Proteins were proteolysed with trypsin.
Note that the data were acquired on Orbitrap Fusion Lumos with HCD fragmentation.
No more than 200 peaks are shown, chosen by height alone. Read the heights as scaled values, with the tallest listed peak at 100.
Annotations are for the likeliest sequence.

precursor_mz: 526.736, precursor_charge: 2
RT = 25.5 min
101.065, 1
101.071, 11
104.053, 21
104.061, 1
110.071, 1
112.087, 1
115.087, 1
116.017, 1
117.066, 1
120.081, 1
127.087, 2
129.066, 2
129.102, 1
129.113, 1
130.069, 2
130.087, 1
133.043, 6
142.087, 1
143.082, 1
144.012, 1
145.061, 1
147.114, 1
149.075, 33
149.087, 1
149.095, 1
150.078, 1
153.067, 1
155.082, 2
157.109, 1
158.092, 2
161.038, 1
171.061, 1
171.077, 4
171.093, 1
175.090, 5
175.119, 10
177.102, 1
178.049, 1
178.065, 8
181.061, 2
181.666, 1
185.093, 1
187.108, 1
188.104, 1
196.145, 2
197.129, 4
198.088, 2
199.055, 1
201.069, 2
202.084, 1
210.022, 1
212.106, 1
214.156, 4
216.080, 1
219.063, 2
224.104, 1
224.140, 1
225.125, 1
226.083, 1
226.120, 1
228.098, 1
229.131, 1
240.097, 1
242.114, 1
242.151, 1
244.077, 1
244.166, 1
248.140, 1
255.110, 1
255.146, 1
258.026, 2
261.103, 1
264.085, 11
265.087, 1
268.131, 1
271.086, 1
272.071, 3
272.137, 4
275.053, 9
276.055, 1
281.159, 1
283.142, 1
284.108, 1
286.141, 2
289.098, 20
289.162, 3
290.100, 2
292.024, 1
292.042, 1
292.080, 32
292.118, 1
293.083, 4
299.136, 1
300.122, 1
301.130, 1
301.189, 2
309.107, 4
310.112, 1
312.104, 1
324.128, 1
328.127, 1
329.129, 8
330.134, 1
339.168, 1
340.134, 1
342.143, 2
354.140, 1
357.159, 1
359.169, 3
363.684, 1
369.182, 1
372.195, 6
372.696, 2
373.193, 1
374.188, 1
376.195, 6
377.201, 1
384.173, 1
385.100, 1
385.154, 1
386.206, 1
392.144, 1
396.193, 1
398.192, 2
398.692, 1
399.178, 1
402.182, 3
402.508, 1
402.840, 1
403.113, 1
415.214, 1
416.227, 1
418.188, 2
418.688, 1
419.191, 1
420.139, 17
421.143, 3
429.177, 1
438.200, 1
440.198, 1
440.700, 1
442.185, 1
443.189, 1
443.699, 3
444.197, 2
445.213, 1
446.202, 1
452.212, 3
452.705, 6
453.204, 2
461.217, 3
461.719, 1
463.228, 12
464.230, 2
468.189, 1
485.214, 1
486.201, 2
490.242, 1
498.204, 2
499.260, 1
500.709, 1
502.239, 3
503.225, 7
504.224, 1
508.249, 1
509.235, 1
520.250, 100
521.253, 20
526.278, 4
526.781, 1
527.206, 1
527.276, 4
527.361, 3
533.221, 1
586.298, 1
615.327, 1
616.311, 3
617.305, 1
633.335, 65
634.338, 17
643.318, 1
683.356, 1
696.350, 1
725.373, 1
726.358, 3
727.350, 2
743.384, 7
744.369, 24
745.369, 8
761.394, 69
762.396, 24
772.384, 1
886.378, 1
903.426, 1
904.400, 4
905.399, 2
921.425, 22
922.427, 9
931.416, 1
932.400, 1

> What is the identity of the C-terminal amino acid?
Arginine [R].

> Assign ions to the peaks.
* 175.119 = y(1)+ +R
* 289.162 = y(2)+ +N
* 376.195 = y(3)+ +S
* 463.228 = y(4)+ +S
* 520.250 = y(5)+ +G
* 633.335 = y(6)+ +I
* 761.394 = y(7)+ +Q
* 921.425 = y(8)+ +C[Carbamidomethyl]
* 461.217 = y(8)++
* 292.080 = b(2)+ +MC[Carbamidomethyl]
* 420.139 = b(3)+ +Q
* 533.221 = b(4)+ +I
* 157.109 = y(1)-H2O+
* 158.092 = y(1)-NH3+
* 272.137 = y(2)-NH3+
* 359.169 = y(3)-NH3+
* 445.213 = y(4)-H2O+
* 446.202 = y(4)-NH3+
* 502.239 = y(5)-H2O+
* 503.225 = y(5)-NH3+
* 615.327 = y(6)-H2O+
* 616.311 = y(6)-NH3+
* 743.384 = y(7)-H2O+
* 744.369 = y(7)-NH3+
* 372.195 = y(7)-H2O++
* 904.400 = y(8)-NH3+
* 452.212 = y(8)-H2O++
* 452.705 = y(8)-NH3++
* 403.113 = b(3)-NH3+
* 264.085 = a(2)+
* 392.144 = a(3)+
* 117.066 = int. GS-CO
* 145.061 = int. GS
* 202.084 = int. SN
* 214.156 = int. QI-CO
* 242.151 = int. QI
* 261.103 = int. C[Carbamidomethyl]Q-CO
* 289.098 = int. C[Carbamidomethyl]Q
* 386.206 = int. QIGS
* 402.182 = int. C[Carbamidomethyl]QI
* 101.071 = imm Q
* 104.053 = imm M
* 112.087 = imm R-NH3
* 129.113 = imm R
* 133.043 = imm C(cam)
* 265.087 = a(2)+ isotope
* 290.100 = int. C[Carbamidomethyl]Q isotope
* 293.083 = b(2)+ isotope
* 372.696 = y(7)-H2O++ isotope
* 377.201 = y(3)+ isotope
* 421.143 = b(3)+ isotope
* 453.204 = y(8)-NH3++ isotope
* 461.719 = y(8)++ isotope
* 464.230 = y(4)+ isotope
* 504.224 = y(5)-NH3+ isotope
* 521.253 = y(5)+ isotope
* 634.338 = y(6)+ isotope
* 745.369 = y(7)-NH3+ isotope
* 762.396 = y(7)+ isotope
* 905.399 = y(8)-NH3+ isotope
* 922.427 = y(8)+ isotope

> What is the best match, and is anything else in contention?
MC[Carbamidomethyl]QIGSSNR
Reliability: almost certain